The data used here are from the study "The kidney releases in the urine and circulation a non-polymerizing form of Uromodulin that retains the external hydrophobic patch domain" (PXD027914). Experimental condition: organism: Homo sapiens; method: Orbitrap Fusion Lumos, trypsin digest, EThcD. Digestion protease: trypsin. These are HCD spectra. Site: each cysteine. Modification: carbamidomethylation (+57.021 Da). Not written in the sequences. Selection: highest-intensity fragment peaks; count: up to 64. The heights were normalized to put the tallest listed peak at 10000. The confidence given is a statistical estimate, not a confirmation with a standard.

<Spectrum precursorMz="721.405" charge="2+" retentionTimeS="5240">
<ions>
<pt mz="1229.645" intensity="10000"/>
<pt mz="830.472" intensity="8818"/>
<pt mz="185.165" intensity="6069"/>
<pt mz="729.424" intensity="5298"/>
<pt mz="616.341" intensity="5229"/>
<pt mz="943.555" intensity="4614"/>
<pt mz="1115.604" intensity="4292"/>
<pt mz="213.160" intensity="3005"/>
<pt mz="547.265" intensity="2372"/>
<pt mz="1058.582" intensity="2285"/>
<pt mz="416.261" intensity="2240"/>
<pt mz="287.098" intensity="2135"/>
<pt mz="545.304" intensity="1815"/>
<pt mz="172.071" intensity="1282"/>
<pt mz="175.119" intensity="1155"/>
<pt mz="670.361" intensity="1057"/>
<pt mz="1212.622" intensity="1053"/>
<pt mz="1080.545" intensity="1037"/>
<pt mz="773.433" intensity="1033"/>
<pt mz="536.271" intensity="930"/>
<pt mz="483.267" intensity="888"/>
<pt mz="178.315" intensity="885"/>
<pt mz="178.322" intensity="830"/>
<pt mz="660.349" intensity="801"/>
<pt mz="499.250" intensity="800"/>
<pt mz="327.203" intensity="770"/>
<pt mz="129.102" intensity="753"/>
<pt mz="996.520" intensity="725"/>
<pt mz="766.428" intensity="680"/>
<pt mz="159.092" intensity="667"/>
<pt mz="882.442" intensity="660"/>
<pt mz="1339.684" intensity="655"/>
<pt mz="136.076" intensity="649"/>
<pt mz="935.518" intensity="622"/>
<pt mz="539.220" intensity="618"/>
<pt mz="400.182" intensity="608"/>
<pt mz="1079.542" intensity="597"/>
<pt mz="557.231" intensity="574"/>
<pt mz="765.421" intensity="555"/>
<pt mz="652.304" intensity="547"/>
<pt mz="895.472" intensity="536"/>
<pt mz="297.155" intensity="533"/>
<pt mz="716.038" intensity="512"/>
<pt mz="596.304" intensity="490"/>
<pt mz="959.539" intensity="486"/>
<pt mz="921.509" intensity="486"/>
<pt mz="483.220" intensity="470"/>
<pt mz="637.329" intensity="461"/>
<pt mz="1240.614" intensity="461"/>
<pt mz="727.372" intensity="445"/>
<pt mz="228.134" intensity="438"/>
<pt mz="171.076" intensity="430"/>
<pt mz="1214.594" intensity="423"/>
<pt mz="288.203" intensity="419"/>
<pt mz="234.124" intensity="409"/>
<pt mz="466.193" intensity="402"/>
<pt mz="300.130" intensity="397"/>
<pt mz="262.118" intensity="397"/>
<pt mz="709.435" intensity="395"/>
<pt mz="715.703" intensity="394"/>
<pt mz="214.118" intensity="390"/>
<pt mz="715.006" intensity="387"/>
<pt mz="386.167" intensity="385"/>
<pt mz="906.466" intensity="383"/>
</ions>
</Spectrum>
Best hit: LVNGDLTLAEGAIR
Chance of being right: 99%
Monoisotopic mass: 1440.7936 Da
Matched intensity: 70%
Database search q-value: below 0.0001
Precursor neutral mass: 1440.795 Da
Order not shown by the fragments: L1-V2, G11-A12
Fragment annotation: 172.071 internal NG | 175.119 y1 | 185.165 a2 | 213.160 b2 | 214.118 internal VN | 287.098 internal NGD | 288.203 y2 | 327.203 b3 | 386.167 internal VNGD | 400.182 internal NGDL | 416.261 y4 | 499.250 b5 | 545.304 y5 | 616.341 y6 | 729.424 y7 | 830.472 y8 | 943.555 y9 | 1058.582 y10 | 1115.604 y11 | 1212.622 y12-NH3 | 1229.645 y12